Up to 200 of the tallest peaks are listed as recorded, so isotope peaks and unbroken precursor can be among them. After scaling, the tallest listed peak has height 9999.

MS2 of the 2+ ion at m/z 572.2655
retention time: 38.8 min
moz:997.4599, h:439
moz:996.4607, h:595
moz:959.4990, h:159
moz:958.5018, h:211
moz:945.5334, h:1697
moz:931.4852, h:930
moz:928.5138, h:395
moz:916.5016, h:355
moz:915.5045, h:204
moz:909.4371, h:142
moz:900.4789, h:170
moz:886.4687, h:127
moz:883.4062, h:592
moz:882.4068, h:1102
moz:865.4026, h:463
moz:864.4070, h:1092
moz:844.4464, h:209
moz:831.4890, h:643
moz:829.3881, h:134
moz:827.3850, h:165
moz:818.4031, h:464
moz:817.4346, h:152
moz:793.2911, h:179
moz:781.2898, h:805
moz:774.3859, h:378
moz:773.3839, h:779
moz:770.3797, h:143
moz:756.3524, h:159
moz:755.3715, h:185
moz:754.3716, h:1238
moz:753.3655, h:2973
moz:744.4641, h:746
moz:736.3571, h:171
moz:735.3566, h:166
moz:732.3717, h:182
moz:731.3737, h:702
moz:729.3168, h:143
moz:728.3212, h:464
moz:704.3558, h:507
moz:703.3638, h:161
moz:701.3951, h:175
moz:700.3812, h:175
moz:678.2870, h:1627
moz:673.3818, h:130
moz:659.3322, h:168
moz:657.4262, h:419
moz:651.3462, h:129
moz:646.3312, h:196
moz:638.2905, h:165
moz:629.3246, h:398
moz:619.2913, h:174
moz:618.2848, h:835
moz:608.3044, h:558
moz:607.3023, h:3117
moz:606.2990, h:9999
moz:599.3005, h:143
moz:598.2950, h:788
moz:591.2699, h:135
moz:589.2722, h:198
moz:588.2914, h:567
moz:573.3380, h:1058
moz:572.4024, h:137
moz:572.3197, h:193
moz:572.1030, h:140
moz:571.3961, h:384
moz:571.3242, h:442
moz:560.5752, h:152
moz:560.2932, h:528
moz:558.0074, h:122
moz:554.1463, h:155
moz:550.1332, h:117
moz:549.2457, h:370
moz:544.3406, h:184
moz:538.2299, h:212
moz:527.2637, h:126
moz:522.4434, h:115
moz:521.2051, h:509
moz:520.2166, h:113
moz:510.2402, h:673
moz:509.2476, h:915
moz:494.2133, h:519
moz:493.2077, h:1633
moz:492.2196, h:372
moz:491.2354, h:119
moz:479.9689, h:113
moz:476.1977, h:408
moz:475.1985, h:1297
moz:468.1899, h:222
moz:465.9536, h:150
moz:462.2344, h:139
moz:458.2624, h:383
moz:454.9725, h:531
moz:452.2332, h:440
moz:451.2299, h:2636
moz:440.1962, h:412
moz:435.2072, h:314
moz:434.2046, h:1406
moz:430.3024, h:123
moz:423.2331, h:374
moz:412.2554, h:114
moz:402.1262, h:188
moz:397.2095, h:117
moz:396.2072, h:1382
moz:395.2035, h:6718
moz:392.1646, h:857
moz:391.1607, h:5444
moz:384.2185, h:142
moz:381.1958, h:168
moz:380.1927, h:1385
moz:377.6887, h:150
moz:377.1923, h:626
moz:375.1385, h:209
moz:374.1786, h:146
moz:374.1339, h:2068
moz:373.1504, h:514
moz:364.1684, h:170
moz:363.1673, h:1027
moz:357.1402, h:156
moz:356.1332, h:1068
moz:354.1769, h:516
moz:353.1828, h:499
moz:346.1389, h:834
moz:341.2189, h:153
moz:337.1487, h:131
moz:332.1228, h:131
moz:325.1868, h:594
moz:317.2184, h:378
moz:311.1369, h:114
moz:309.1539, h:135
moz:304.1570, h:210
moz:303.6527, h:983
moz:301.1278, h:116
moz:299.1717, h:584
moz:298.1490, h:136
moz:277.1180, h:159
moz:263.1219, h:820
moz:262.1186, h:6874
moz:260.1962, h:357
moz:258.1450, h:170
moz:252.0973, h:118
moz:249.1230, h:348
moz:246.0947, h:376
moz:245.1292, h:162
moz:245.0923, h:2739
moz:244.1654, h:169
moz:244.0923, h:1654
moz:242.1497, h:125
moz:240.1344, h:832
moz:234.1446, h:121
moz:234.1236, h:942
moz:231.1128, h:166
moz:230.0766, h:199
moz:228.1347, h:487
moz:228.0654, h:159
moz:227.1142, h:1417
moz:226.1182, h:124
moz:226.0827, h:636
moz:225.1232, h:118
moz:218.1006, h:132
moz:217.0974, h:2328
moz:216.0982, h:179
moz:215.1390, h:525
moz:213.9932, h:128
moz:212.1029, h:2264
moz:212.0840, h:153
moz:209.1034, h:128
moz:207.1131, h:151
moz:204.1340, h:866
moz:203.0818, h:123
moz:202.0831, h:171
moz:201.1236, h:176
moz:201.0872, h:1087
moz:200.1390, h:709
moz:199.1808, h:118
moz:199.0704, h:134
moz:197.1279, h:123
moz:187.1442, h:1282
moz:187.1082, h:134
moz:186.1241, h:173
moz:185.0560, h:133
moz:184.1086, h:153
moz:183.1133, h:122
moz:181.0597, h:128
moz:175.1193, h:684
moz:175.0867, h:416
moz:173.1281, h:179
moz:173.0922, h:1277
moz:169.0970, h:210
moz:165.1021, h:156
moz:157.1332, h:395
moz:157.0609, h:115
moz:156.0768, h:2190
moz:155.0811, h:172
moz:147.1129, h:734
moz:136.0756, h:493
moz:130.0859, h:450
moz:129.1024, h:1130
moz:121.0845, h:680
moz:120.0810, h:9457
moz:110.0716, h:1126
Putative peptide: FNEFPNPAAH
How sure: near certain
Theoretical neutral mass: 1142.5145 Da
Bond coverage: 9 of 9
Species: Homo sapiens
Assigned peaks: 606.2990: y6, 120.0810: imm(F), 262.1186: b2, 395.2035: y4, 391.1607: b3, 607.3023: y6 13C, 753.3655: y7, 245.0923: b2-NH3, 451.2299: PNPAA internal, 212.1029: PN internal, 156.0768: y1, 374.1339: b3-NH3, 244.0923: NE internal, 227.1142: y2, 380.1927: PNPA internal, 396.2072: y4 13C, 754.3716: y7 13C, 110.0716: imm(H), 882.4068: y8, 864.4070: y8-H2O, 363.1673: a3, 303.6527: y6²⁺, 234.1236: a2, 509.2476: y5, 392.1646: b3 13C, 240.1344: PAA internal, 263.1219: b2 13C, 121.0845: imm(F) 13C, 226.0827: NE-H2O internal, 377.1923: y7²⁺, 996.4607: y9, 883.4062: y8 13C, 608.3044: y6 13C2, 354.1769: NPAA internal, 373.1504: b3-H2O, 521.2051: b4-NH3, 865.4026: y8-H2O 13C, 452.2332: PNPAA internal 13C, 997.4599: y9 13C, 246.0947: b2-NH3 13C, 492.2196: y5-NH3, 249.1230: EF-CO internal, 538.2299: b4, 304.1570: y6²⁺ 13C, 169.0970: PA internal, 375.1385: b3-NH3 13C, 589.2722: y6-NH3, 755.3715: y7 13C2, 216.0982: NE-CO internal, 364.1684: a3 13C, 381.1958: PNPA internal 13C, 245.1292: FP internal, 277.1180: EF internal, 184.1086: PN-CO internal, 298.1490: y3, 309.1539: PNP internal, 209.1034: y2-H2O, 397.2095: y4 13C2, 520.2166: b4-H2O

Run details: The sample was prepared from Homo sapiens. Fragmentation was carried out by HCD.